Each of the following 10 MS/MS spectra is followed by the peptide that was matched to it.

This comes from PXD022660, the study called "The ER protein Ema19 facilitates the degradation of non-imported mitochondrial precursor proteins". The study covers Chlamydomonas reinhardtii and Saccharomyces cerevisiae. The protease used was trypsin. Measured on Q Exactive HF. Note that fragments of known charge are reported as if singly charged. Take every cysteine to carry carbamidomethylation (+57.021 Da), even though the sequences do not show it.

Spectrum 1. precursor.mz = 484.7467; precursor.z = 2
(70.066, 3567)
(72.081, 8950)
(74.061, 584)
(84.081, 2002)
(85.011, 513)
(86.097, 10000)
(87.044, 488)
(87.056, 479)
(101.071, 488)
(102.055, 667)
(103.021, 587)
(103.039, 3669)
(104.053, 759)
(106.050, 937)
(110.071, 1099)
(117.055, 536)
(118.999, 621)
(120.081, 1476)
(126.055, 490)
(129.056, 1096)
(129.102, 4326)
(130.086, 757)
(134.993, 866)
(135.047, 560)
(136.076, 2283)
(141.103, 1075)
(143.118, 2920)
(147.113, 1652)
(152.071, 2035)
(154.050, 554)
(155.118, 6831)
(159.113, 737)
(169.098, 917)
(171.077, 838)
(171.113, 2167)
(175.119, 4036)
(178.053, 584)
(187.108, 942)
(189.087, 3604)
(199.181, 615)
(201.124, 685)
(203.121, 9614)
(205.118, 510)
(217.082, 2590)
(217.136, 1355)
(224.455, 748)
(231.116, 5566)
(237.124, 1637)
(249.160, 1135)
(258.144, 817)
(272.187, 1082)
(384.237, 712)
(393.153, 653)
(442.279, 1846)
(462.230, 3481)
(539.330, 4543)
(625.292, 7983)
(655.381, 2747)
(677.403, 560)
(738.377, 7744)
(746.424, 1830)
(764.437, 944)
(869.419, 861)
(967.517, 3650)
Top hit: VMIYSAER
Assignment confidence: 99%
Protein match: Endoplasmic reticulum transmembrane helix translocase (SPF1, P39986)
Fragment assignments: 175.12 -> y1 +R, 462.23 -> y4 +SAE, 625.29 -> y5 +Y, 738.38 -> y6 +I, 869.42 -> y7 +M, 231.12 -> b2 +VM, 203.12 -> a2, 72.08 -> immonium V, 86.10 -> immonium L/I, 102.06 -> immonium E, 104.05 -> immonium M, 136.08 -> immonium Y

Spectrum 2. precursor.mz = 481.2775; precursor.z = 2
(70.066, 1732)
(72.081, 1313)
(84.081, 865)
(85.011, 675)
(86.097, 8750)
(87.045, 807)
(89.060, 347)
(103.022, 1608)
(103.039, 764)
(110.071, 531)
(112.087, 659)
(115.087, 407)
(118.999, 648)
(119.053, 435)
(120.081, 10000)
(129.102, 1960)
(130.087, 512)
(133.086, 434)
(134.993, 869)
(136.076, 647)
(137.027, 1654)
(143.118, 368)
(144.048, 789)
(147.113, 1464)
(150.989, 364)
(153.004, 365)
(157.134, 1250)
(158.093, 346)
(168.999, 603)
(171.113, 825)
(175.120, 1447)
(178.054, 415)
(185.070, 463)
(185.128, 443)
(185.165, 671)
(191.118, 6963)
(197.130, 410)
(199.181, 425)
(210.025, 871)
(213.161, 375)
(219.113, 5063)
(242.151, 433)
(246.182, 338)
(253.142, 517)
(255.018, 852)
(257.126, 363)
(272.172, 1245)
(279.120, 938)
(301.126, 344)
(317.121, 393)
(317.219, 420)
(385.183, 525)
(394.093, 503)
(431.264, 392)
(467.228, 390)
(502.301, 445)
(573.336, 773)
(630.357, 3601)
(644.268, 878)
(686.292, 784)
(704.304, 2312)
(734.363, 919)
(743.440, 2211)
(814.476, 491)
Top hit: FALGAANAVK
Assignment confidence: 99%
Protein match: Eisosome protein 1 (EIS1, Q05050)
Fragment assignments: 147.11 -> y1 +K, 246.18 -> y2 +V, 317.22 -> y3 +A, 431.26 -> y4 +N, 502.30 -> y5 +A, 573.34 -> y6 +A, 630.36 -> y7 +G, 743.44 -> y8 +L, 814.48 -> y9 +A, 219.11 -> b2 +FA, 129.10 -> y1-H2O, 130.09 -> y1-NH3, 191.12 -> a2, 143.12 -> internal-LG-CO, 157.13 -> internal-AL-CO, 171.11 -> internal-LG, 185.13 -> internal-AL, 242.15 -> internal-ALG, 257.13 -> internal-AAN, 72.08 -> immonium V, 84.08 -> immonium K-NH3, 86.10 -> immonium L/I, 120.08 -> immonium F

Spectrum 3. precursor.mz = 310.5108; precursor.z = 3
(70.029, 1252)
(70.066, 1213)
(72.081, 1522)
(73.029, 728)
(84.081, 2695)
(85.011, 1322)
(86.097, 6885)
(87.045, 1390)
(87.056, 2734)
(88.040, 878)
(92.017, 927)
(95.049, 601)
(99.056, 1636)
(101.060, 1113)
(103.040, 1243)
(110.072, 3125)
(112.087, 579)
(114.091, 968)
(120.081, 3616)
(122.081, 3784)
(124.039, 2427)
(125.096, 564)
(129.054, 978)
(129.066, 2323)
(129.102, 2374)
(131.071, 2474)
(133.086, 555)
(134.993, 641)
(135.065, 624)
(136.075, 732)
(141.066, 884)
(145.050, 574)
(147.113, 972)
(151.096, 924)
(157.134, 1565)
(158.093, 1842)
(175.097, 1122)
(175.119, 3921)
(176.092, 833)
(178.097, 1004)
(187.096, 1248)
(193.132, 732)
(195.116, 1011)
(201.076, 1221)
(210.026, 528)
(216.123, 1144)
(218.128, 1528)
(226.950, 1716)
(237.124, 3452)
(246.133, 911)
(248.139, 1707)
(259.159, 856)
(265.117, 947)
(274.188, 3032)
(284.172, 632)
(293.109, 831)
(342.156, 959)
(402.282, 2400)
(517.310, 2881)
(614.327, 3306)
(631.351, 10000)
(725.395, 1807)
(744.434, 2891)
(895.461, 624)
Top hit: NALNDKVR
Assignment confidence: 99%
Protein match: 26S proteasome regulatory subunit 8 homolog (RPT6, Q01939)
Fragment assignments: 175.12 -> y1 +R, 274.19 -> y2 +V, 402.28 -> y3 +K, 517.31 -> y4 +D, 259.16 -> y4(2+), 631.35 -> y5 +N, 744.43 -> y6 +L, 193.13 -> y3-NH3(2+), 614.33 -> y5-NH3, 87.06 -> a1, 158.09 -> a2, 72.08 -> immonium V, 84.08 -> immonium K-NH3, 86.10 -> immonium L/I, 88.04 -> immonium D, 112.09 -> immonium R-NH3

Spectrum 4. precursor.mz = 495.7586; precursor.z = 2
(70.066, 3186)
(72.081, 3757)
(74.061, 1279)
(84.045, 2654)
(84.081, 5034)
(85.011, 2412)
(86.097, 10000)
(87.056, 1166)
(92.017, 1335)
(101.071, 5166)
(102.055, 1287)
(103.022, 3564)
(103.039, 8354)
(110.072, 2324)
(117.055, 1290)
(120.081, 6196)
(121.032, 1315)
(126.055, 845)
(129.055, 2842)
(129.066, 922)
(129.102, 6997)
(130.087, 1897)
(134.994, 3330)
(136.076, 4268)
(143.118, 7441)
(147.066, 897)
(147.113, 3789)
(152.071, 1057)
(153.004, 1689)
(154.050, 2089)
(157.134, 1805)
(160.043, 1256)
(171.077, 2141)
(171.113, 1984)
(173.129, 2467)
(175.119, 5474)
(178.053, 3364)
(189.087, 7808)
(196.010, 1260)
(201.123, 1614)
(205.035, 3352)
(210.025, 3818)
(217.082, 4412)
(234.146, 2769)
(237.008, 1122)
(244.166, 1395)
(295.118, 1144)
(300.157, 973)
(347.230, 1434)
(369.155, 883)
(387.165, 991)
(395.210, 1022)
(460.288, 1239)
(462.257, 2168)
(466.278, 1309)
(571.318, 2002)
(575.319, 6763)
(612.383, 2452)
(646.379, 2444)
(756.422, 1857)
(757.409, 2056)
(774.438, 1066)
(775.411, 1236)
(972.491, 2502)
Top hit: SEQALDISK
Assignment confidence: 99%
Protein match: Signal recognition particle subunit SRP72 (SRP72, P38688)
Fragment assignments: 147.11 -> y1 +K, 234.15 -> y2 +S, 347.23 -> y3 +I, 462.26 -> y4 +D, 646.38 -> y6 +AL, 774.44 -> y7 +Q, 217.08 -> b2 +SE, 129.10 -> y1-H2O, 130.09 -> y1-NH3, 756.42 -> y7-H2O, 757.41 -> y7-NH3, 189.09 -> a2, 300.16 -> internal-ALD, 84.05 -> immonium E-H2O, 84.08 -> immonium K-NH3, 86.10 -> immonium L/I, 101.07 -> immonium Q, 102.06 -> immonium E

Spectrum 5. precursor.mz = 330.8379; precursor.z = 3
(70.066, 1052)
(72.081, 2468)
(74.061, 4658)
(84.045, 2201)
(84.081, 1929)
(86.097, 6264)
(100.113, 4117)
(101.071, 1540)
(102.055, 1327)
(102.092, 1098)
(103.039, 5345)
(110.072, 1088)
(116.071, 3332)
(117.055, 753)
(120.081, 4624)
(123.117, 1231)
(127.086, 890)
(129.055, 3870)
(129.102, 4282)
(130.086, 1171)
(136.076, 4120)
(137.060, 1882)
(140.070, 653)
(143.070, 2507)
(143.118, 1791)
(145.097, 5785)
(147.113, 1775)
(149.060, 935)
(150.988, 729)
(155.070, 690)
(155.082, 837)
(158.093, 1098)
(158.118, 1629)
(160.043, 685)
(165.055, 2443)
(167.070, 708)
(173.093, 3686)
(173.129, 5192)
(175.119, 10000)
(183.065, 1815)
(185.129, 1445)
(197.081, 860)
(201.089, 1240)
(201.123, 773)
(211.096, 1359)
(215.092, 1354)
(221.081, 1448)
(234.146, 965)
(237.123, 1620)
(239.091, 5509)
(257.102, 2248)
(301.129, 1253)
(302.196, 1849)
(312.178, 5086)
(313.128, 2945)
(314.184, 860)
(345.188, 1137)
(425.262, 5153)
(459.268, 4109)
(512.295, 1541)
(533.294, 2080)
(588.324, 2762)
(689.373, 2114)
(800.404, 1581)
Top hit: TAETYLHR
Assignment confidence: 99%
Protein match: ATP-dependent RNA helicase DHH1 (DHH1, P39517)
Fragment assignments: 175.12 -> y1 +R, 312.18 -> y2 +H, 425.26 -> y3 +L, 588.32 -> y4 +Y, 689.37 -> y5 +T, 345.19 -> y5(2+), 173.09 -> b2 +TA, 158.09 -> y1-NH3, 800.40 -> y6-H2O, 155.08 -> b2-H2O, 74.06 -> a1, 145.10 -> a2, 84.05 -> immonium E-H2O, 86.10 -> immonium L/I, 102.06 -> immonium E, 110.07 -> immonium H, 136.08 -> immonium Y

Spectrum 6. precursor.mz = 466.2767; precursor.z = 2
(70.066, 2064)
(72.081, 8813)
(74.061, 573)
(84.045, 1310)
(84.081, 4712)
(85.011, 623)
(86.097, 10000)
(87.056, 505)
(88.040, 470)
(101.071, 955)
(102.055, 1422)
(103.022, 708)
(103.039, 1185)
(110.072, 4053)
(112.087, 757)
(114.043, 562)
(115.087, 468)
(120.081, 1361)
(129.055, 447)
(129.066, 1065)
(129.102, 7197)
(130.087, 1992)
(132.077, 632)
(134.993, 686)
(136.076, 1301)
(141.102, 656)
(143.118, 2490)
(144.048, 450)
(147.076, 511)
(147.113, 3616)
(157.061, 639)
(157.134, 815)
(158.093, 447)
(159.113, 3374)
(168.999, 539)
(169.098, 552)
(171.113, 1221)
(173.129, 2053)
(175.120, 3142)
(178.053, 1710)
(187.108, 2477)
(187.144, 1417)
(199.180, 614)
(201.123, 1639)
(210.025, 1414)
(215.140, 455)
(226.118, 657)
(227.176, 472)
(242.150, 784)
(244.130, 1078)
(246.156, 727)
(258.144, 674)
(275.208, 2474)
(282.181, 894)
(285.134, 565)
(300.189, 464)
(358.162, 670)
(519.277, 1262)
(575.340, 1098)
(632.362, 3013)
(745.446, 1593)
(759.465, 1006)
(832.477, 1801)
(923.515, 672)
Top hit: VSILEDKK
Assignment confidence: 99%
Protein match: Ribosome biogenesis protein RLP7 (RLP7, P40693)
Fragment assignments: 147.11 -> y1 +K, 275.21 -> y2 +K, 519.28 -> y4 +ED, 632.36 -> y5 +L, 745.45 -> y6 +I, 832.48 -> y7 +S, 187.11 -> b2 +VS, 300.19 -> b3 +I, 129.10 -> y1-H2O, 130.09 -> y1-NH3, 169.10 -> b2-H2O, 282.18 -> b3-H2O, 159.11 -> a2, 173.13 -> internal-SI-CO, 199.18 -> internal-IL-CO, 201.12 -> internal-SI, 227.18 -> internal-IL, 244.13 -> internal-DK, 358.16 -> internal-LED, 72.08 -> immonium V, 84.05 -> immonium E-H2O, 84.08 -> immonium K-NH3, 86.10 -> immonium L/I, 88.04 -> immonium D, 102.06 -> immonium E

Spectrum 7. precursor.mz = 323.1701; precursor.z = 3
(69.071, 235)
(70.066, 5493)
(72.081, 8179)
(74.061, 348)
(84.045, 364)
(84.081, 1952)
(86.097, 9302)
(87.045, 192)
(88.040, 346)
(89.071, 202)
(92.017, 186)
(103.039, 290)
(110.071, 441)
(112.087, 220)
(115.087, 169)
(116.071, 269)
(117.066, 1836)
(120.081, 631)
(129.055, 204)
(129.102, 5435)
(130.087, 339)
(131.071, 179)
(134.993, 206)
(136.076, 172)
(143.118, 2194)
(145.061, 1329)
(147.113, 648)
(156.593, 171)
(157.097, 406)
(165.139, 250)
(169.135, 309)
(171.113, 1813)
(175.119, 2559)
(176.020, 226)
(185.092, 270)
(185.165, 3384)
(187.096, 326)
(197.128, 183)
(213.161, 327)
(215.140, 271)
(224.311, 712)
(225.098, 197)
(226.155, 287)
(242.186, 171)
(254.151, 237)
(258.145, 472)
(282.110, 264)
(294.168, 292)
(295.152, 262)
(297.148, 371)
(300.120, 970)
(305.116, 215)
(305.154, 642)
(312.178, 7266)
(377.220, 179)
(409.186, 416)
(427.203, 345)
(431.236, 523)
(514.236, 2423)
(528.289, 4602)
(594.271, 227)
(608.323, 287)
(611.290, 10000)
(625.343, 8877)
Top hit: SGIVPSDHR
Assignment confidence: 99%
Protein match: Protein transport protein SEC24 (SEC24, P40482)
Fragment assignments: 175.12 -> y1 +R, 312.18 -> y2 +H, 156.59 -> y2(2+), 427.20 -> y3 +D, 514.24 -> y4 +S, 611.29 -> y5 +P, 145.06 -> b2 +SG, 258.15 -> b3 +I, 294.17 -> y2-H2O, 295.15 -> y2-NH3, 117.07 -> a2, 143.12 -> internal-GI-CO, 157.10 -> internal-PS-CO, 169.14 -> internal-VP-CO, 171.11 -> internal-GI, 185.09 -> internal-PS, 185.17 -> internal-IV-CO, 197.13 -> internal-VP, 213.16 -> internal-IV, 282.11 -> internal-PSD-H2O, 300.12 -> internal-PSD, 70.07 -> immonium P, 72.08 -> immonium V, 86.10 -> immonium L/I, 88.04 -> immonium D, 110.07 -> immonium H, 112.09 -> immonium R-NH3

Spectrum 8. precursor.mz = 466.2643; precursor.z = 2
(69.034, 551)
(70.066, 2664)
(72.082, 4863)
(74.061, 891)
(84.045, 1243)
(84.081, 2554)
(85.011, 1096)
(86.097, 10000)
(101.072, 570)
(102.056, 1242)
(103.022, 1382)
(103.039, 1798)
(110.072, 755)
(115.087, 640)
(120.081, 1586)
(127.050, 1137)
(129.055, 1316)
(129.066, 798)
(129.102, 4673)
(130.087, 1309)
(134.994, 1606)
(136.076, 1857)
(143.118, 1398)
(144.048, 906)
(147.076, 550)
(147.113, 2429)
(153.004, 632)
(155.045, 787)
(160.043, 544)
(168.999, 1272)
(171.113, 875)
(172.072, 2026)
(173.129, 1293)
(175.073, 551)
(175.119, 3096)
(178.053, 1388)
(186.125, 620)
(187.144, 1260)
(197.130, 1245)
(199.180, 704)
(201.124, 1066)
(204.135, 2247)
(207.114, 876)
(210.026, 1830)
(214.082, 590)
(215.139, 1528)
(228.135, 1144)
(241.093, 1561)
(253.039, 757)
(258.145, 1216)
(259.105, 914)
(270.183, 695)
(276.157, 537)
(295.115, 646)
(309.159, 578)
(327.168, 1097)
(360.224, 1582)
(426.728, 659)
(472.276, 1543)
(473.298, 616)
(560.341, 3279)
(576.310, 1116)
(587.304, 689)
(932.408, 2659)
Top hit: GNSISIGVGK
Assignment confidence: 99%
Protein match: Large ribosomal subunit protein uL1m (MRPL1, Q04599)
Fragment assignments: 147.11 -> y1 +K, 204.14 -> y2 +G, 360.22 -> y4 +GV, 560.34 -> y6 +SI, 172.07 -> b2 +GN, 259.11 -> b3 +S, 129.10 -> y1-H2O, 130.09 -> y1-NH3, 186.13 -> y2-H2O, 155.05 -> b2-NH3, 241.09 -> b3-H2O, 258.15 -> internal-SIG, 270.18 -> internal-IGV, 72.08 -> immonium V, 84.08 -> immonium K-NH3, 86.10 -> immonium L/I

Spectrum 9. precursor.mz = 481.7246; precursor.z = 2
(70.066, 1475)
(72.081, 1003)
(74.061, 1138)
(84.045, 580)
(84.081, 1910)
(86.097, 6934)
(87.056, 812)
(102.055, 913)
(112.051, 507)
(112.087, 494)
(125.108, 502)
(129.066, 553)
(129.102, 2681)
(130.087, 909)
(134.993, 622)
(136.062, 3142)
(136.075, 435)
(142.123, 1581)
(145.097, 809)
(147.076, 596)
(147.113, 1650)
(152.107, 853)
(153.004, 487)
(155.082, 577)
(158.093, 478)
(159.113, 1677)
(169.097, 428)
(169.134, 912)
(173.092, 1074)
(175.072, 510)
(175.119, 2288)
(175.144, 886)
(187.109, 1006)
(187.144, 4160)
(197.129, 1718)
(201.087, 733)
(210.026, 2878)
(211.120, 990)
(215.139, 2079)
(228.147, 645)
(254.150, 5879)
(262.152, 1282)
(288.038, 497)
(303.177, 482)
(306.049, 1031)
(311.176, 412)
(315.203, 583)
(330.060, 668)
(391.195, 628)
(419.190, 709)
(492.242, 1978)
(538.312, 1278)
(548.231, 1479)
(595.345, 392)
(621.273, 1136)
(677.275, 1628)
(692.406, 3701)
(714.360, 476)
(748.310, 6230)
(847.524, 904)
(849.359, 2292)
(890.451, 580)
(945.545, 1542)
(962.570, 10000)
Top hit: LTAEEDER
Assignment confidence: 99%
Protein match: Epsin-1 (ENT1, Q12518)
Fragment assignments: 175.12 -> y1 +R, 419.19 -> y3 +DE, 548.23 -> y4 +E, 677.28 -> y5 +E, 748.31 -> y6 +A, 849.36 -> y7 +T, 215.14 -> b2 +LT, 158.09 -> y1-NH3, 197.13 -> b2-H2O, 187.14 -> a2, 74.06 -> immonium T, 84.05 -> immonium E-H2O, 86.10 -> immonium L/I, 102.06 -> immonium E, 112.09 -> immonium R-NH3

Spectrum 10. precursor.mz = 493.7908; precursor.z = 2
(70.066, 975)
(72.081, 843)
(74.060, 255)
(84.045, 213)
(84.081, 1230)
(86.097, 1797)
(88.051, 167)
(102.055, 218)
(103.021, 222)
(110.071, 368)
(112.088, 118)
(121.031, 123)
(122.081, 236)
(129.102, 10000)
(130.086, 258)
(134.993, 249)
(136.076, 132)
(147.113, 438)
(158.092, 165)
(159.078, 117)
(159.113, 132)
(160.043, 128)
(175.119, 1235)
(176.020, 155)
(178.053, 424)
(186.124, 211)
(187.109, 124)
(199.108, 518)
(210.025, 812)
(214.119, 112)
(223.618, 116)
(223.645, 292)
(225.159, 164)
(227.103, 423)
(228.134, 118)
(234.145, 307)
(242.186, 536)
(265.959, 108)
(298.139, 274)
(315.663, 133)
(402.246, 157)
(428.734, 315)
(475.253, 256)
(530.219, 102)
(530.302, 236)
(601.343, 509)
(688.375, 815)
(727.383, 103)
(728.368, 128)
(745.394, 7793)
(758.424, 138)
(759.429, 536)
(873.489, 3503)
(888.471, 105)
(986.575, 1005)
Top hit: IKGSAQINR
Assignment confidence: 99%
Protein match: ER-derived vesicles protein ERV46 (ERV46, P39727)
Fragment assignments: 175.12 -> y1 +R, 402.25 -> y3 +IN, 530.30 -> y4 +Q, 601.34 -> y5 +A, 688.38 -> y6 +S, 745.39 -> y7 +G, 873.49 -> y8 +K, 242.19 -> b2 +IK, 158.09 -> y1-NH3, 727.38 -> y7-H2O, 728.37 -> y7-NH3, 428.73 -> y8-NH3(2+), 225.16 -> b2-NH3, 986.58 -> parent, 159.08 -> internal-SA, 186.12 -> internal-KG, 228.13 -> internal-IN, 84.05 -> immonium Q-NH3, 84.08 -> immonium K-NH3, 86.10 -> immonium L/I, 112.09 -> immonium R-NH3